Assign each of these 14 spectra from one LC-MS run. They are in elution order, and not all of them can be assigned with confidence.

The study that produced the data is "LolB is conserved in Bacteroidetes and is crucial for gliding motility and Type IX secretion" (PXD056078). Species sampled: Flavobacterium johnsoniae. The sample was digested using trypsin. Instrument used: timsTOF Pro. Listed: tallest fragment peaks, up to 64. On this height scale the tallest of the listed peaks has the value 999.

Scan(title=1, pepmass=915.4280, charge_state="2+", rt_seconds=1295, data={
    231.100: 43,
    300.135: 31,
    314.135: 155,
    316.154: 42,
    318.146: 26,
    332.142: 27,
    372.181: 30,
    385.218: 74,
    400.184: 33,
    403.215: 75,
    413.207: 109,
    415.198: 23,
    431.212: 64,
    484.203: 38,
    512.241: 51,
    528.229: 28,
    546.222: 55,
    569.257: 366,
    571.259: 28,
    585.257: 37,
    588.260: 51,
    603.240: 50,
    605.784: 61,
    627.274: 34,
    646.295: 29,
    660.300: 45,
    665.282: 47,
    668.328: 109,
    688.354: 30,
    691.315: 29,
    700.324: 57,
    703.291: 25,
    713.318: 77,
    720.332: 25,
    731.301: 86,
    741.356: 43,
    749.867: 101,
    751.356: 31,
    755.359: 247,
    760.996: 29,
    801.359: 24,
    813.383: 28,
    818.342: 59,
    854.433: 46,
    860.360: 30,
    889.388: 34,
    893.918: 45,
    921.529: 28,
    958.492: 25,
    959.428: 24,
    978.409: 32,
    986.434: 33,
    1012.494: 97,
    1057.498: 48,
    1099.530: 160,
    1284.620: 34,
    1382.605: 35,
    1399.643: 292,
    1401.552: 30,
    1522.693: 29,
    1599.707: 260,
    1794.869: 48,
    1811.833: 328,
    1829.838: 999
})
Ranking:
- TETVN[Deamidated]GQSGTVSVGSDYK | almost certain
Modified residues: deamidation on N5
Monoisotopic mass: 1828.8327 Da
Share of listed intensity explained: 65%
Fragment ions: 231.100 b2, 314.135 b3-H2O, 316.154 internal-TVN[Deamidated], 332.142 b3, 400.184 internal-VN[Deamidated]GQ, 413.207 b4-H2O, 431.212 b4, 512.241 y4, 528.229 b5-H2O, 569.257 y5, 585.257 b6-H2O, 605.784 y12-NH3++, 668.328 y6, 691.315 y14-H2O++, 700.324 y14++, 713.318 b7-H2O, 741.356 y15-NH3++, 749.867 y15++, 755.359 y7, 818.342 b8, 854.433 y8, 1012.494 y10, 1057.498 b11-H2O, 1099.530 y11, 1284.620 y13, 1382.605 y14-NH3, 1399.643 y14, 1829.838 precursor

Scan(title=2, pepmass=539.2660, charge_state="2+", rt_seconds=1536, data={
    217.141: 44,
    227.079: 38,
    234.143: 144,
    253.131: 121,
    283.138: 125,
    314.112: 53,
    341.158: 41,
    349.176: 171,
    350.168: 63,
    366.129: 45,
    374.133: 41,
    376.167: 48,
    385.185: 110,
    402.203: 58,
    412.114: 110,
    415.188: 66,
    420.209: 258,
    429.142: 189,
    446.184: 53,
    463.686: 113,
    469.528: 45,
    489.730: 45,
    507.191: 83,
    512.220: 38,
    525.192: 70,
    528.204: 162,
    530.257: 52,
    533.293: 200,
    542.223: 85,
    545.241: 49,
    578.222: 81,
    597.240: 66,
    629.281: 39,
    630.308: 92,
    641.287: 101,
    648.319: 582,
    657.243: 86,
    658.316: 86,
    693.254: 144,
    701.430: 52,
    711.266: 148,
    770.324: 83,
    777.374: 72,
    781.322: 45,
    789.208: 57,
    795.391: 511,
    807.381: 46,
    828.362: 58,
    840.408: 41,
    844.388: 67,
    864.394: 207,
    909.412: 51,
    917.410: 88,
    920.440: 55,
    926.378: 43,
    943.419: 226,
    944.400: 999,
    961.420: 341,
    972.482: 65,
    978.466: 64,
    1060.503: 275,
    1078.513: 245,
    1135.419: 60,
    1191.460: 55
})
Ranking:
- VNS[Dehydrated]FDLADSK | highly likely
Modified residues: dehydration on S3
Monoisotopic mass: 1076.5138 Da
Share of listed intensity explained: 43%
Fragment ions: 234.143 y2, 283.138 b3, 349.176 y3, 402.203 y4-H2O, 420.209 y4, 489.730 y9++, 528.204 b5-NH3, 530.257 precursor-H2O++, 533.293 y5, 545.241 b5, 630.308 y6-H2O, 641.287 b6-NH3, 648.319 y6, 658.316 b6, 777.374 y7-H2O, 795.391 y7, 844.388 b8, 864.394 y8, 961.420 y9-NH3, 978.466 y9

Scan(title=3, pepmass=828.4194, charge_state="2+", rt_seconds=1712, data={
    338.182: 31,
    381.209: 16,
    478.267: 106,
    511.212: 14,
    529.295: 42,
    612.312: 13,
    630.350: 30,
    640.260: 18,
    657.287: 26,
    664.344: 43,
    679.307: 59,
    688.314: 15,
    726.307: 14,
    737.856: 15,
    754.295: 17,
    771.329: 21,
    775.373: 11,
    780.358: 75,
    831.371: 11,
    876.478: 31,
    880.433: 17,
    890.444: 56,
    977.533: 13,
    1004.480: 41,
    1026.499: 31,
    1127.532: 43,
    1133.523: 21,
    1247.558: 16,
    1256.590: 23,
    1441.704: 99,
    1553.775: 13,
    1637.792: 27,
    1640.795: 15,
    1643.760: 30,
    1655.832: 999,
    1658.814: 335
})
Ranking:
- TIK[Carbamidomethyl]ETFVTPEDYR | more likely than not
Fragment ions: 338.182 y2, 529.295 b4, 630.350 b5, 679.307 y5, 780.358 y6, 876.478 b7, 977.533 b8, 1026.499 y8, 1127.532 y9, 1256.590 y10, 1441.704 y11, 1655.832 precursor

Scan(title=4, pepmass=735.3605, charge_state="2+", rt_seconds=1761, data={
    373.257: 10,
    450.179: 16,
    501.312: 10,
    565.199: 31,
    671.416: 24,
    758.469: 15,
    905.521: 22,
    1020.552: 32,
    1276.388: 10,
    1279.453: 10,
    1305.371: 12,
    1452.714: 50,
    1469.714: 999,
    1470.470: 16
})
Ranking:
- S[Dehydrated]DHQDFSGIGAVVR | less likely
- SD[Dehydrated]HQDFSGIGAVVR | less likely
Fragment ions (top candidate): 373.257 y3, 450.179 b4, 501.312 y5, 565.199 b5, 671.416 y7, 905.521 y9, 1020.552 y10, 1469.714 precursor

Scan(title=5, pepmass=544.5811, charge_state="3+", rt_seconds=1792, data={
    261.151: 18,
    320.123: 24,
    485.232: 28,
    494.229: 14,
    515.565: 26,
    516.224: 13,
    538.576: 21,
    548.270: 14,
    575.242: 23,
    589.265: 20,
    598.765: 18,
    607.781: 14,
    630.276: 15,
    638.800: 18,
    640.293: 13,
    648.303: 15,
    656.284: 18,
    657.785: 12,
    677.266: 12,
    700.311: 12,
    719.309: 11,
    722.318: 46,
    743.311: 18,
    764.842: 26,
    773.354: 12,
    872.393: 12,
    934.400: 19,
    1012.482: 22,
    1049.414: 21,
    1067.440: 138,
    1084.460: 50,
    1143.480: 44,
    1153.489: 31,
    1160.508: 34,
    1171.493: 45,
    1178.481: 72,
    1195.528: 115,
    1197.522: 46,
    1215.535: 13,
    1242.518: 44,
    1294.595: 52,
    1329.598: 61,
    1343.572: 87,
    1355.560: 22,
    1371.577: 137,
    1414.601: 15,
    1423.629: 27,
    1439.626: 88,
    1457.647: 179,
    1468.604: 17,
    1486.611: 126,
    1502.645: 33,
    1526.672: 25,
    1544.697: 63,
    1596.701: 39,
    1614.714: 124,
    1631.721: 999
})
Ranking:
- SSYVPLVANDSAENK + a potassium ion in place of a proton (+37.956 Da) (site open) | highly likely
Fragment ions: 261.151 y2, 320.123 b3-H2O, 515.565 y14+++, 538.576 precursor-H2O+++, 548.270 y5, 589.265 y11-H2O++, 638.800 y12-H2O++, 1067.440 b10-NH3, 1084.460 b10, 1153.489 b11-H2O, 1171.493 b11, 1178.481 y11-NH3, 1195.528 y11, 1242.518 b12, 1294.595 y12, 1343.572 a13, 1371.577 b13, 1439.626 y13-H2O, 1457.647 y13, 1468.604 b14-NH3, 1526.672 y14-H2O, 1544.697 y14, 1631.721 precursor

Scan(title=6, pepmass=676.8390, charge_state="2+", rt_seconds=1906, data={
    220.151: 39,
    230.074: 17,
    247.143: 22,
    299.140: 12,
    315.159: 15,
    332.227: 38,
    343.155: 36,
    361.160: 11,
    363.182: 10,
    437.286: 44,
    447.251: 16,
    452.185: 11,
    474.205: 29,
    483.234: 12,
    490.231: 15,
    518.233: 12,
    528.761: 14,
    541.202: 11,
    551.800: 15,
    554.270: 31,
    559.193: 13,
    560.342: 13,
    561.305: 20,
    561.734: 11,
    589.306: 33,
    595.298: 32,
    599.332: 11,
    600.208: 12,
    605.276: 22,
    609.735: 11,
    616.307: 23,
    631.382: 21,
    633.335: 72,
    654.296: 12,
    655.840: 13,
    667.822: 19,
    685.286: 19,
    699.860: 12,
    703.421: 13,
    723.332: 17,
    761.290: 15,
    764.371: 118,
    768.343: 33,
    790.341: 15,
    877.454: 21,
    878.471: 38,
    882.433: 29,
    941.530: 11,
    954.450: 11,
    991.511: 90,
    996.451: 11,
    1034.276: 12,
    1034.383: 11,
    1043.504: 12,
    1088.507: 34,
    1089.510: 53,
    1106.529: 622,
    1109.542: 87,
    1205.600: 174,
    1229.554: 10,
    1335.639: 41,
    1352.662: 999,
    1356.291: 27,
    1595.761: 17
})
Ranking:
- FVN[Deamidated]NLMWDGKK | almost certain
Modified residues: deamidation on N3
Monoisotopic mass: 1351.6595 Da
Share of listed intensity explained: 71%
Fragment ions: 247.143 b2, 332.227 y3, 447.251 y4, 561.305 a5, 589.306 b5, 616.307 y5-NH3, 633.335 y5, 667.822 precursor-H2O++, 764.371 y6, 877.454 y7, 991.511 y8, 1088.507 y9-H2O, 1089.510 y9-NH3, 1106.529 y9, 1205.600 y10, 1352.662 precursor

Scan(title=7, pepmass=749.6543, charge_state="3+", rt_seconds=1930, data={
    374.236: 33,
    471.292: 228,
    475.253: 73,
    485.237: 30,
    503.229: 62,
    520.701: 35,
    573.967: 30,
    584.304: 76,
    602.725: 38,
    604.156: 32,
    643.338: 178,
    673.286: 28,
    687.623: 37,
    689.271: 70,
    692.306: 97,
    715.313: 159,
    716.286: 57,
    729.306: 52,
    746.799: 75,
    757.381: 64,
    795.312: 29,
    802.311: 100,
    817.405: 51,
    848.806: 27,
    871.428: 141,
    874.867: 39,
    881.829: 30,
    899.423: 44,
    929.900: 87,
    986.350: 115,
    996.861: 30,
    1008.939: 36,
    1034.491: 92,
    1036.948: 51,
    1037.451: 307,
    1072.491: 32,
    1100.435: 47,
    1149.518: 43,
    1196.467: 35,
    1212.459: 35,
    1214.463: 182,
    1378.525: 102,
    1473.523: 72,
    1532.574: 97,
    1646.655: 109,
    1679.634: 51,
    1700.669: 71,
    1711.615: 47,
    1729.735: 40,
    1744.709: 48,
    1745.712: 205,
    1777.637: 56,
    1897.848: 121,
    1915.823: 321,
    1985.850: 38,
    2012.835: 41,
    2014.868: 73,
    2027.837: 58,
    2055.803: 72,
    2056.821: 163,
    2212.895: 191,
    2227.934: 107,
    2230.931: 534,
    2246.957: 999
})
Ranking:
- SSGTGIVNTDIDYNNGDPNIK, carrying an iron(III) ion in place of three protons (+52.911 Da) at an undetermined site | highly likely
Fragment ions: 374.236 y3, 471.292 y4, 485.237 b6-H2O, 584.304 b7-H2O, 643.338 y6, 757.381 y7, 817.405 b9, 871.428 y8, 1034.491 y9, 1036.948 y19++, 1149.518 y10, 1473.523 b14-NH3, 1744.709 y15

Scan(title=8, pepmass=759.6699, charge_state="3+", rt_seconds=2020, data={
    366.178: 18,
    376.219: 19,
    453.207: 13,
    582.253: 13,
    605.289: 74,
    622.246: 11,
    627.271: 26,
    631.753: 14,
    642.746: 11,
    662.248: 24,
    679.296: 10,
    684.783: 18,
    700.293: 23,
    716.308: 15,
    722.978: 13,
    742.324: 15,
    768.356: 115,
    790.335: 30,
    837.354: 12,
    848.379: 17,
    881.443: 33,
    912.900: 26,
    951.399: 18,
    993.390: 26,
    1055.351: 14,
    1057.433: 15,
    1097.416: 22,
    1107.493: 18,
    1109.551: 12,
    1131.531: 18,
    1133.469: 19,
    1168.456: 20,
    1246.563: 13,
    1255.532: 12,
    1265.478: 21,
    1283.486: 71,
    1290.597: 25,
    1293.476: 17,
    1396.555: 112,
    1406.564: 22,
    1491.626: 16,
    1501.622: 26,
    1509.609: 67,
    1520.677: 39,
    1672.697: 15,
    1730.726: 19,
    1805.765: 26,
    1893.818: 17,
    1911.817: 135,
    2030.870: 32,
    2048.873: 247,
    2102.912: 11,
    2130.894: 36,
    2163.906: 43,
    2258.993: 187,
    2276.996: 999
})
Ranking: not identified

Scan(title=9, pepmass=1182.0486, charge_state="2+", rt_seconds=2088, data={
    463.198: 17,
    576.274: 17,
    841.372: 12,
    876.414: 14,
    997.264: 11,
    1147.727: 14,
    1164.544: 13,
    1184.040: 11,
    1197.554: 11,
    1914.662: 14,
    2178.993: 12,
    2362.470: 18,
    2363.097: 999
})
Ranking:
- NANYISGGVQYGANLSSGSN[Deamidated]NFK | less likely
- NANYISGGVQYGANLSSGSNN[Deamidated]FK | less likely
Fragment ions (top candidate): 463.198 b4, 576.274 b5, 841.372 y8, 876.414 b9, 2363.097 precursor

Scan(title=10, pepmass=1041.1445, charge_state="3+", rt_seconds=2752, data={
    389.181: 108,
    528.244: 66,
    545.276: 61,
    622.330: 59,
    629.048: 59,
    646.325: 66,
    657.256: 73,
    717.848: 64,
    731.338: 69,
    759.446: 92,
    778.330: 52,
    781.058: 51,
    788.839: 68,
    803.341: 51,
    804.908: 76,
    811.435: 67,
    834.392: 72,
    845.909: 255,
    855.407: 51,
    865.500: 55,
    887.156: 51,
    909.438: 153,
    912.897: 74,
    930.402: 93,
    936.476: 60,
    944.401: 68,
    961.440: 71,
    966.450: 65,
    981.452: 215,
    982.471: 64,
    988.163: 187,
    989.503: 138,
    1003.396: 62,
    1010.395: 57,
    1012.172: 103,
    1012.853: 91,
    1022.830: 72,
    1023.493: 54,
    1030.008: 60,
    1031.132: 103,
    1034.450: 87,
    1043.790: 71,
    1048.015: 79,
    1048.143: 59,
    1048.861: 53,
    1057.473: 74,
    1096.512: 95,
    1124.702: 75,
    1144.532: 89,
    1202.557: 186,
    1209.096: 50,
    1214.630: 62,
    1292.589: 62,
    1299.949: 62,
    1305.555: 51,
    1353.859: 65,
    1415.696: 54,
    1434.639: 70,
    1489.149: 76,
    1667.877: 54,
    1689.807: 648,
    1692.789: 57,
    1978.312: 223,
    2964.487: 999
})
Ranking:
- YFESSSTQFINGAPYQVGYFTN[Deamidated]DSQAAK | less likely
- YFESSSTQFINGAPYQVGYFTNDSQ[Deamidated]AAK | less likely
- YFESSSTQFINGAPYQ[Deamidated]VGYFTNDSQAAK | less likely
- YFESSSTQFIN[Deamidated]GAPYQVGYFTNDSQAAK | less likely
Fragment ions (top candidate): 909.438 y17++, 930.402 b8, 982.471 y9, 1202.557 y11, 1689.807 y15, 1692.789 b15

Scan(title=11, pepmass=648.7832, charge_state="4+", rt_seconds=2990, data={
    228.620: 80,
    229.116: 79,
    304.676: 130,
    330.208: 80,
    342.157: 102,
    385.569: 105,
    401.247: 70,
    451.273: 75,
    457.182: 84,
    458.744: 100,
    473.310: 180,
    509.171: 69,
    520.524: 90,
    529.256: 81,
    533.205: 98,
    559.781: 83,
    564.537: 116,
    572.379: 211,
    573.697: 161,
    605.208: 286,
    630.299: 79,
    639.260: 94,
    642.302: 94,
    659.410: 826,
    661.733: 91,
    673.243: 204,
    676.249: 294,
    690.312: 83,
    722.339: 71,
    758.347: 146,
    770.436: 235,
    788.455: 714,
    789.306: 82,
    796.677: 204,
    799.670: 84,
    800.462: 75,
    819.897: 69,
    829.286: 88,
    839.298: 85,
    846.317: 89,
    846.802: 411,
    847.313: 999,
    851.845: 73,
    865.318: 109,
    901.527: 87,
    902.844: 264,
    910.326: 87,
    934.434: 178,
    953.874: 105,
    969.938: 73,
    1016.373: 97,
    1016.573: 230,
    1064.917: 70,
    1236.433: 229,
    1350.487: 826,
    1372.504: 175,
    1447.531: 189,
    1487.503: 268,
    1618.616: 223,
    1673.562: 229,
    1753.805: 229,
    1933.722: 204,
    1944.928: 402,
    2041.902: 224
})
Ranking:
- GFDYGNNAMDINPEDIESVNVLK with a calcium ion in place of two protons (+37.947 Da); the site is not settled | highly likely
Fragment ions: 330.208 y6++, 451.273 y8++, 473.310 y4, 572.379 y5, 659.410 y6, 770.436 y7-H2O, 788.455 y7, 969.938 y17++, 1016.573 y9, 1236.433 b11, 1350.487 b12, 1447.531 b13, 1753.805 y15, 1933.722 b17

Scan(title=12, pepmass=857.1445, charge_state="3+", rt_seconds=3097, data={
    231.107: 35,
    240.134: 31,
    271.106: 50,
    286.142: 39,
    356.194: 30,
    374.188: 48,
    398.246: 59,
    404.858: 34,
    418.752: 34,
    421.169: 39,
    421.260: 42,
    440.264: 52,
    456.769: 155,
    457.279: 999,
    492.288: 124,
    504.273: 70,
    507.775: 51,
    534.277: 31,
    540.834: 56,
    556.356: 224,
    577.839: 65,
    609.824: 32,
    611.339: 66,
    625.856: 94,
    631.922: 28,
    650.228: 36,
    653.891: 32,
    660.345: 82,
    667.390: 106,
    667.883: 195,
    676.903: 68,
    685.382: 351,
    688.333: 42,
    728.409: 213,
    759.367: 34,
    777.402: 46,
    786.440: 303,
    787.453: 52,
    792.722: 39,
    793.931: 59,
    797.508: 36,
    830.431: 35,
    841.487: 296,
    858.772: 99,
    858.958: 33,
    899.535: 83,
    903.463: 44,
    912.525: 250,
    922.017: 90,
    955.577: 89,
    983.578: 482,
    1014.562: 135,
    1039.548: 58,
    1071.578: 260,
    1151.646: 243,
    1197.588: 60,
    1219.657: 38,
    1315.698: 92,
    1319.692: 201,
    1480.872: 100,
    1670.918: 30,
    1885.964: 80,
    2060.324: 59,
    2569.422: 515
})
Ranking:
- RLDFPVLAAPAVTFGDITEVPK[Carbamidomethyl]R | more likely than not
Fragment ions: 240.134 internal-AAP, 286.142 internal-GDI, 356.194 b6-NH3++, 421.169 internal-TFGD, 440.264 y3-NH3, 456.769 b8++, 457.279 internal-FPVL, 492.288 b9++, 507.775 y8++, 556.356 y4, 609.824 y10++, 611.339 b5-H2O, 625.856 b12++, 660.345 y11++, 667.390 y5-H2O, 667.883 b13-NH3++, 728.409 b6, 786.440 y6, 793.931 y14++, 841.487 b7, 899.535 y7, 912.525 b8, 955.577 a9, 983.578 b9, 1014.562 y8, 1071.578 y9, 1151.646 b11, 1319.692 y11, 1670.918 b16, 2569.422 precursor

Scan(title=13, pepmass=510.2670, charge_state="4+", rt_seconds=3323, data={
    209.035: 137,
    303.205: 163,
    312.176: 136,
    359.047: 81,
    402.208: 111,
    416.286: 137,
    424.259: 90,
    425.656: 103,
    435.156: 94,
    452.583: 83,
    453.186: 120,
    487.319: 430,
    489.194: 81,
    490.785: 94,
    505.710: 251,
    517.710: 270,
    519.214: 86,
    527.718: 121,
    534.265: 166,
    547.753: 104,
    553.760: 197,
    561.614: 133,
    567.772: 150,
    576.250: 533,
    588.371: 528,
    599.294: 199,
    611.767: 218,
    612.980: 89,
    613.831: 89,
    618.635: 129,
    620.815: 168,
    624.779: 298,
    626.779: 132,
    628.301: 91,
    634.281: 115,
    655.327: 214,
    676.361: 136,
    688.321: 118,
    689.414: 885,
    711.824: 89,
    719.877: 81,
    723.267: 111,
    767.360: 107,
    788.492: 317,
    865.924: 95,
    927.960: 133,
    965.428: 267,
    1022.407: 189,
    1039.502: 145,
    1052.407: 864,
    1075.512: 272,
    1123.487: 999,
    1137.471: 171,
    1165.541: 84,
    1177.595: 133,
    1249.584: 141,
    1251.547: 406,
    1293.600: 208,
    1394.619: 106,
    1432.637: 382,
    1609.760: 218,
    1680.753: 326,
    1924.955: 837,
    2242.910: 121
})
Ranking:
- LAGDAQELESVVVTTALGVK + a calcium ion in place of two protons (+37.947 Da) (site open) | about even
Fragment ions: 303.205 y3, 416.286 y4, 487.319 y5, 588.371 y6, 689.414 y7, 723.267 b7, 788.492 y8, 1052.407 b10, 1432.637 b14-H2O, 1924.955 y19

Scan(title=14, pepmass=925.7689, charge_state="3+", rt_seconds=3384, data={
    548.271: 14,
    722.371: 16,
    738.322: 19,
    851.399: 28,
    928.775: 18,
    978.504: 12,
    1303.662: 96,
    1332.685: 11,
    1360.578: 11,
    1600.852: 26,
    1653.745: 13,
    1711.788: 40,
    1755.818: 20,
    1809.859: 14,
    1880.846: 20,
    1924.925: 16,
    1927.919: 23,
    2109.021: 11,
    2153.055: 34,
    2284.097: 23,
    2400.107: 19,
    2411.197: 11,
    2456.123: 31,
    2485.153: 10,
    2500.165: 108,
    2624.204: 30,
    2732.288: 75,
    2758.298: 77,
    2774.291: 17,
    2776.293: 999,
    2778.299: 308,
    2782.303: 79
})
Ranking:
- YITDMGGIAVTPSIPEVQQEFASLR and an iron(III) ion in place of three protons (+52.911 Da), position not fixed by the fragments | about even
Fragment ions: 722.371 y6, 738.322 b7, 851.399 b8, 978.504 y8, 1653.745 y14, 1924.925 y17